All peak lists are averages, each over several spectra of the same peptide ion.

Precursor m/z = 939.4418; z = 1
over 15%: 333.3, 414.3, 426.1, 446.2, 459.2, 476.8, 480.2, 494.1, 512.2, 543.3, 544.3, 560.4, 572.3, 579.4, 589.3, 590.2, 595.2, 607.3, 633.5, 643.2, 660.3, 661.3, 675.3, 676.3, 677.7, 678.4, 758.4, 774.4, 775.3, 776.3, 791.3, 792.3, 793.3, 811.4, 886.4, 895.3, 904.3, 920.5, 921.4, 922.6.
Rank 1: TYDNLADK - 99%
Modified residues: none; Elemental formula: C40H62N10O16; Theoretical neutral mass: 938.4345 Da; Explained intensity: 50%; Backbone bonds with an ion: 6 of 7; Protein: Glycogen phosphorylase (glgP, P0AC86); Location: 307-314; Species: Escherichia coli
Matched peaks: 333.3 y3; 446.2 y4; 560.4 y5; 675.3 y6; 494.1 b4; 607.3 b5; 678.4 b6; 793.3 b7; 543.3 y5-NH3; 589.3 b5-H2O; 660.3 b6-H2O; 775.3 b7-H2O; 579.4 a5; 921.4 precursor-H2O; 676.3 y6 isotope

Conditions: The sample originates from Escherichia coli. The experiment used CID for fragmentation. MS2 resolution: low (0.5 m/z tolerance).